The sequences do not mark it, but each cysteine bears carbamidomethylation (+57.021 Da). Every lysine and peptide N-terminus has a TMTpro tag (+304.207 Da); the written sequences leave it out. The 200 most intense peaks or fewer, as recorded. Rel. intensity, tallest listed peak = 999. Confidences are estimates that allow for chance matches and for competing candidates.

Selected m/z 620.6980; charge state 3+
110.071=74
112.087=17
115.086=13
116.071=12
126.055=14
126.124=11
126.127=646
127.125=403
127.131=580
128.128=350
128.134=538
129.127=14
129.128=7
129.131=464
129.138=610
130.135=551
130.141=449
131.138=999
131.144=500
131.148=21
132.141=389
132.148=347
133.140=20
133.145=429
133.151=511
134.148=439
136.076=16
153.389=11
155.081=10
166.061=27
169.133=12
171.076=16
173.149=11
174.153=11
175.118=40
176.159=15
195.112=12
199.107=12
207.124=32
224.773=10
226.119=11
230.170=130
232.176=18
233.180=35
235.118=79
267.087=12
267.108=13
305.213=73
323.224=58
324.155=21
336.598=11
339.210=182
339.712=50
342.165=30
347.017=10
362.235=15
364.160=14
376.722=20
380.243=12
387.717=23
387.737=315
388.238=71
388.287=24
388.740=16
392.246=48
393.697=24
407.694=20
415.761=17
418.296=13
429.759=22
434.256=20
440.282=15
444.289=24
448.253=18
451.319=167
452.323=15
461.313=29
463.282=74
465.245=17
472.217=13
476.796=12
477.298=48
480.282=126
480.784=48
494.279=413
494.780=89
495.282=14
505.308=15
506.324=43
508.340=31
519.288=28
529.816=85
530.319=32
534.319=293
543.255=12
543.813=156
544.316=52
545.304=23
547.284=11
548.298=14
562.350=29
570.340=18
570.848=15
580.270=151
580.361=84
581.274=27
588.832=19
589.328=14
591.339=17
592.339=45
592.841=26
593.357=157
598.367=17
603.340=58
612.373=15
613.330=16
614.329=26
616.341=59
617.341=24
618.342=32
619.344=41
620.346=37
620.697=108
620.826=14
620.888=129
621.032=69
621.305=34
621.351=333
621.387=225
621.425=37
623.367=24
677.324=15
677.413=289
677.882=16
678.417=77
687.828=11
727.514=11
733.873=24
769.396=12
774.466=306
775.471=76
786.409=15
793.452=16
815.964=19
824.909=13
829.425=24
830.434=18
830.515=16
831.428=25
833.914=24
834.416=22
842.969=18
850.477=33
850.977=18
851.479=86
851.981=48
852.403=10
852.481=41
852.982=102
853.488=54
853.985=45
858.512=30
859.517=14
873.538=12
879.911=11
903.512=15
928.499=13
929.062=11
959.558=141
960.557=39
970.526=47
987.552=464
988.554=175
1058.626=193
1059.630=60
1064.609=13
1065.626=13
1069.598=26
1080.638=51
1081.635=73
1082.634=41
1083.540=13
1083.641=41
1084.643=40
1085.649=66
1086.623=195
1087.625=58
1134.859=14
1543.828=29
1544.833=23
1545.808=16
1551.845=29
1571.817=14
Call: RPGTAAEVPPEK
P(correct): 99%
Other contenders: -
Chemical formula: C70[13C]14H140N18[15N]4O24
Calculated monoisotopic mass: 1859.0762 Da
Cleavages seen: 7 of 11
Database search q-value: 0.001
Protein match: Adipocyte enhancer-binding protein 1 (AEBP1, Q8IUX7)
Protein positions: 78-89
Precursor neutral mass: 1859.072 Da
Stretches of unproven order: P2-A6
Assigned peaks: 112.087 Imm-R-17 | 126.124 reporter | 126.127 reporter | 127.125 reporter | 127.131 reporter | 128.128 reporter | 128.134 reporter | 129.127 reporter | 129.128 reporter | 129.131 reporter | 129.138 reporter | 130.135 reporter | 130.141 reporter | 131.138 reporter | 131.144 reporter | 131.148 reporter | 132.141 reporter | 132.148 reporter | 133.140 reporter | 133.145 reporter | 133.151 reporter | 134.148 reporter | 155.081 int PG | 195.112 int PP | 305.213 intact tag | 324.155 int PPE | 339.210 y3^2 | 339.712 y3^2 13C | 387.737 y4^2 | 388.238 y4^2 13C | 388.740 y4^2 13C2 | 429.759 b6^2 | 451.319 y1 | 452.323 y1 13C | 461.313 b1 | 494.279 b7^2 | 494.780 b7^2 13C | 495.282 b7^2 13C2 | 543.813 b8^2 | 544.316 b8^2 13C | 562.350 y2-18 | 580.361 y2 | 592.339 b9^2 | 592.841 b9^2 13C | 598.367 b3-17 | 620.697 precursor^3 | 621.032 precursor^3 13C | 677.413 y3 | 678.417 y3 13C | 774.466 y4 | 775.471 y4 13C | 830.515 a6 | 858.512 b6 | 859.517 b6 13C | 873.538 y5 | 959.558 a7 | 960.557 a7 13C | 970.526 b7-17 | 987.552 b7 | 988.554 b7 13C | 1058.626 a8 | 1059.630 a8 13C | 1069.598 b8-17 | 1086.623 b8 | 1087.625 b8 13C

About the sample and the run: Sampled organism(s): Homo sapiens. Protein cleavage by trypsin. The fragmentation method was HCD, and the measurements were made on Orbitrap Exploris 480.